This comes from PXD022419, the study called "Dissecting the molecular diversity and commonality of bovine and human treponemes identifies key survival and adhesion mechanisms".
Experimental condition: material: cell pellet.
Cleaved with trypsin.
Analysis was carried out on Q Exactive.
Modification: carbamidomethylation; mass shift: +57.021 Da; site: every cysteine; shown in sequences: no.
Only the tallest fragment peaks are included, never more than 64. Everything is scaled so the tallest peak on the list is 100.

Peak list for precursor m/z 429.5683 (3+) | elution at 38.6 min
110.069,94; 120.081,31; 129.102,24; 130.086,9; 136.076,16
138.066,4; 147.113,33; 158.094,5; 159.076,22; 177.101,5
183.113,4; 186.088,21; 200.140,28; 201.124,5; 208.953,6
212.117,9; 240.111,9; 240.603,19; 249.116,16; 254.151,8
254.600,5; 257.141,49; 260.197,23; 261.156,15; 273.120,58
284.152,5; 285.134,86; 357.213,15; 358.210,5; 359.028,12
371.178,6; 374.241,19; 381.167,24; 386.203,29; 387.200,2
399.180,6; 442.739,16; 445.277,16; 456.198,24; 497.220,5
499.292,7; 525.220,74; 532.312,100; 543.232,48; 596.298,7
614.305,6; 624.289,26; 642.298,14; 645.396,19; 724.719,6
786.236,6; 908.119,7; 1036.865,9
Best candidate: HFNGSVLSANIK (almost certain, 99%)
Molecular formula: C57H91N17O17
Calculated mass: 1285.6779 Da
Error: +4.0 ppm
Fragment matches:
mz,ion
110.069,immonium H
120.081,immonium F
129.102,y_1-18
130.086,y_1-17
147.113,y_1
158.094,AN-28 internal
159.076,SA internal
183.113,LS-18 internal
186.088,AN internal
201.124,LS internal
257.141,a_2
260.197,y_2
273.120,SAN internal
285.134,b_2
357.213,y_3-17
371.178,a_3
374.241,y_3
381.167,b_3-18
386.203,LSAN internal
399.180,b_3
445.277,y_4
456.198,b_4
525.220,b_5-18
532.312,y_5
543.232,b_5
614.305,a_6
624.289,b_6-18
642.298,b_6
645.396,y_6